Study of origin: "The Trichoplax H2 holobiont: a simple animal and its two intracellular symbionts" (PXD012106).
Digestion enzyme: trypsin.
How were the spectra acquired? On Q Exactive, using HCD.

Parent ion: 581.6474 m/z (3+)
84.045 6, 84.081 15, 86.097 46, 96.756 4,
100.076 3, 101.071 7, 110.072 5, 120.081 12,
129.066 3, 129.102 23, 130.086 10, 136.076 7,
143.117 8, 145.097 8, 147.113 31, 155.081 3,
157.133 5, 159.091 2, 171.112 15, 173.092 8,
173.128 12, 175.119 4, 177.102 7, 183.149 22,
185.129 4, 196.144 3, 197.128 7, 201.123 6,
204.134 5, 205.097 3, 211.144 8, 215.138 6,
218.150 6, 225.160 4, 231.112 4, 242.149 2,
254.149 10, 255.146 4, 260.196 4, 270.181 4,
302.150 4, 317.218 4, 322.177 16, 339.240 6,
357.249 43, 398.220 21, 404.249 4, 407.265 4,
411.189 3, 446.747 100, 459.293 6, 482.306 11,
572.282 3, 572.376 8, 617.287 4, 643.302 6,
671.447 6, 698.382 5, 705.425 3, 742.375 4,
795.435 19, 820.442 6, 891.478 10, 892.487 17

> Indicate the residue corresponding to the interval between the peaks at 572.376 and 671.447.
The gap equals 99.071 and corresponds to valine (V), which has a residue mass of 99.068.

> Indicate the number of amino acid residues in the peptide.
A total of 17 residues.

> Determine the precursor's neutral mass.
1741.920 Da, from (m/z − 1.00728) × 3.

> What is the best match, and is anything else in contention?
  KEDQAAVDSQVIAAVAK | confident, 99%

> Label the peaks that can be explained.
84.045: E-18 immonium, 84.081: K-17 immonium, 86.097: L/I immonium, 101.071: Q immonium, 129.102: y1-18, 130.086: y1-17, 147.113: y1, 201.123: y2-17, 218.150: y2, 242.149: internal AAV, 317.218: y3, 459.293: y5, 572.376: y6, 643.302: b6, 671.447: y7, 742.375: b7
Probable co-eluting peptide: IGVPPSEPLPR (2+), giving 171.112: b2, 175.119: y1, 270.181: b3, 482.306: y4, 698.382: y6, 795.435: y7, 892.487: y8